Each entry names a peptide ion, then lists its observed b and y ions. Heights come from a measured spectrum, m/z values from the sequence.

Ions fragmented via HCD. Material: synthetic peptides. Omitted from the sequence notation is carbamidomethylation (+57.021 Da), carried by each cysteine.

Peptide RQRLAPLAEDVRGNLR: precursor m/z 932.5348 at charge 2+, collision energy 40
  (175.119 828) <y(1)>
  (285.167 281) <b(2)>
  (459.267 617) <y(4)>
  (518.307 135) <b(9)++>
  (575.820 470) <b(10)++>
  (714.437 766) <y(6)>
  (731.916 133) <b(13)++>
  (788.937 219) <b(14)++>
  (829.464 172) <y(7)>
  (845.479 488) <b(15)++>
  (854.484 1000) <y(15)++>
  (1035.606 288) <b(9)>
  (1150.633 294) <b(10)>

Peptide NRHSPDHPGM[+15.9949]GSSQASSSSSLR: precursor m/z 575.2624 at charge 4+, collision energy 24
  (275.153 39) <y(5)++>
  (318.669 82) <y(6)++>
  (362.185 109) <y(7)++>
  (375.235 131) <y(3)>
  (422.694 89) <b(7)++>
  (430.520 89) <b(12)+++>
  (459.530 133) <b(13)+++>
  (461.733 34) <y(9)++>
  (462.267 434) <y(4)>
  (502.216 670) <b(14)+++>
  (525.895 726) <b(15)+++>
  (554.906 310) <b(16)+++>
  (601.760 58) <b(11)++>
  (636.331 749) <y(6)>
  (645.276 216) <b(12)++>
  (688.792 316) <b(13)++>
  (707.322 37) <b(6)>
  (723.363 838) <y(7)>
  (752.821 1000) <b(14)++>
  (788.339 675) <b(15)++>
  (794.400 428) <y(8)>
  (831.856 106) <b(16)++>
  (844.381 98) <b(7)>

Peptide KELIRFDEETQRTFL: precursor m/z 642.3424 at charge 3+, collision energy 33
  (132.102 97) <y(1)>
  (258.145 66) <b(2)>
  (279.170 78) <y(2)>
  (320.711 16) <b(5)++>
  (371.229 34) <b(3)>
  (394.245 7) <b(6)++>
  (451.758 63) <b(7)++>
  (512.259 18) <y(8)++>
  (516.280 31) <b(8)++>
  (536.319 53) <y(4)>
  (580.801 28) <b(9)++>
  (631.325 53) <b(10)++>
  (640.414 4) <b(5)>
  (664.378 80) <y(5)>
  (695.354 21) <b(11)++>
  (721.357 114) <y(11)++>
  (765.425 141) <y(6)>
  (773.405 14) <b(12)++>
  (777.899 268) <y(12)++>
  (823.928 9) <b(13)++>
  (834.441 726) <y(13)++>
  (894.468 71) <y(7)>
  (897.463 15) <b(14)++>
  (898.963 1000) <y(14)++>
  (902.509 10) <b(7)>
  (1023.511 103) <y(8)>
  (1031.552 7) <b(8)>
  (1138.537 18) <y(9)>
  (1160.595 7) <b(9)>
  (1285.606 15) <y(10)>

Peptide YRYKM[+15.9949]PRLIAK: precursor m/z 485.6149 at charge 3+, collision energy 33
  (147.113 1000) <y(1)>
  (218.150 223) <y(2)>
  (320.172 82) <b(2)>
  (349.240 57) <y(6)++>
  (506.263 169) <b(7)++>
  (562.805 244) <b(8)++>
  (611.330 216) <b(4)>
  (619.347 424) <b(9)++>
  (654.866 587) <b(10)++>
  (697.472 103) <y(6)>

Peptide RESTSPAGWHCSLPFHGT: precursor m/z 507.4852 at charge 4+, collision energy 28
  (120.066 33) <y(1)>
  (177.087 42) <y(2)>
  (279.637 32) <y(5)++>
  (286.151 38) <b(2)>
  (314.146 247) <y(3)>
  (373.183 85) <b(3)>
  (474.231 408) <b(4)>
  (489.559 475) <y(13)+++>
  (490.558 86) <b(13)+++>
  (528.240 162) <y(9)++>
  (555.260 30) <b(10)++>
  (558.267 419) <y(5)>
  (561.263 1000) <b(5)>
  (621.280 76) <y(10)++>
  (624.277 22) <y(17)+++>
  (649.790 278) <y(11)++>
  (671.351 54) <y(6)>
  (678.791 70) <b(12)++>
  (685.309 359) <y(12)++>
  (733.835 459) <y(13)++>
  (735.333 100) <b(13)++>
  (758.383 75) <y(7)>
  (918.414 77) <y(8)>
  (1055.473 36) <y(9)>

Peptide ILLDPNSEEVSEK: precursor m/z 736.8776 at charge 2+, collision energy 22
  (147.113 20) <y(1)>
  (227.175 1000) <b(2)>
  (276.155 15) <y(2)>
  (340.259 200) <b(3)>
  (363.187 91) <y(3)>
  (455.286 505) <b(4)>
  (462.256 30) <y(4)>
  (509.738 362) <y(9)++>
  (552.339 7) <b(5)>
  (567.251 89) <y(10)++>
  (591.298 21) <y(5)>
  (623.794 261) <y(11)++>
  (666.382 8) <b(6)>
  (680.336 138) <y(12)++>
  (720.341 15) <y(6)>
  (753.414 6) <b(7)>
  (807.373 19) <y(7)>
  (882.457 6) <b(8)>
  (921.416 18) <y(8)>
  (1011.499 9) <b(9)>
  (1018.469 513) <y(9)>
  (1110.568 21) <b(10)>
  (1133.496 296) <y(10)>
  (1197.600 4) <b(11)>
  (1246.580 350) <y(11)>
  (1326.642 5) <b(12)>
  (1359.664 13) <y(12)>